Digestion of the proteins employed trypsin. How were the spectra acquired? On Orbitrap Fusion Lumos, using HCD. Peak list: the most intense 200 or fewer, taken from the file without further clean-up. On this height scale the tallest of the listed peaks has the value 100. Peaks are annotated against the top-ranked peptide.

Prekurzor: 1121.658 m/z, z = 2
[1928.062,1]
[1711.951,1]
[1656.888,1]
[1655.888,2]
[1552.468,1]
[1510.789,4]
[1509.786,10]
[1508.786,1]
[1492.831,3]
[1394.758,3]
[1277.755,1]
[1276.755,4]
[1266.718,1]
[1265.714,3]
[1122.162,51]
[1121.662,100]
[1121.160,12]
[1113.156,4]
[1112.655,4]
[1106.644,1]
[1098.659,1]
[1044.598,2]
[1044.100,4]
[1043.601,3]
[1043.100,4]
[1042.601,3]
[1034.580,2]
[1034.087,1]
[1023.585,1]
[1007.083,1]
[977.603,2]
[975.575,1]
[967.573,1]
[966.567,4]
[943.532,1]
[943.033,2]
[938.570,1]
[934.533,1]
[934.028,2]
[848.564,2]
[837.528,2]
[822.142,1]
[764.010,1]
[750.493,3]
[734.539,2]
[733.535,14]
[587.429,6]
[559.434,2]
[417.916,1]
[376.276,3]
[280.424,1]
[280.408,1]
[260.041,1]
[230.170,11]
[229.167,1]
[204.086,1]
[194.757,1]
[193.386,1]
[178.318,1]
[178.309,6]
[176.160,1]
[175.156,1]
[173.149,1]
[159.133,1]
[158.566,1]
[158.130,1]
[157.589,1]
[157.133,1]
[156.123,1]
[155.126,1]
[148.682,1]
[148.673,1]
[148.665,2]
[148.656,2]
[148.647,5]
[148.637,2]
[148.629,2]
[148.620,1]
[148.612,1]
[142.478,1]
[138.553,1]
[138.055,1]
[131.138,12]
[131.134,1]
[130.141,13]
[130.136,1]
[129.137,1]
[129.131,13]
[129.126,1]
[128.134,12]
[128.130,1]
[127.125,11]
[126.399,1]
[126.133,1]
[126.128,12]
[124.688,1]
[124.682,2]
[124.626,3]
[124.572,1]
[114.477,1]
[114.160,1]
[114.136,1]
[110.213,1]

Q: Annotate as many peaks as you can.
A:
376.276: y1
733.535: y2
848.564: y3
977.603: y4
1106.644: y5
1276.755: y7
1492.831: y9
1655.888: y10
587.429: b1
750.493: b2
837.528: b3
966.567: b4
1023.585: b5
1265.714: b7
1394.758: b8
1509.786: b9
934.028: b10++
559.434: a1
938.570: a4
1112.655: precursor-H2O++
1121.662: precursor++
230.170: intact tag
126.128: tag reporter
126.133: tag reporter
127.125: tag reporter
128.130: tag reporter
128.134: tag reporter
129.126: tag reporter
129.131: tag reporter
129.137: tag reporter
130.136: tag reporter
130.141: tag reporter
131.134: tag reporter
131.138: tag reporter
734.539: y2 iso1
934.533: b10++ iso1
967.573: b4 iso1
1113.156: precursor-H2O++ iso1
1122.162: precursor++ iso1
1266.718: b7 iso1
1277.755: y7 iso1
1510.789: b9 iso1
1656.888: y10 iso1

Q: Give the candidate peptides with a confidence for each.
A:
#1 [+229.1629]-K[+229.1629]YSEGLEEDK[+229.1629]K[+229.1629]	99%

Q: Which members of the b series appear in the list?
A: b1, b2, b3, b4, b5, b7, b8, b9 and b10.

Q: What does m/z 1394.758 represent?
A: Ion b8 is the peak at m/z 1394.758: the first 8 residues (KYSEGLEE), charge 1+.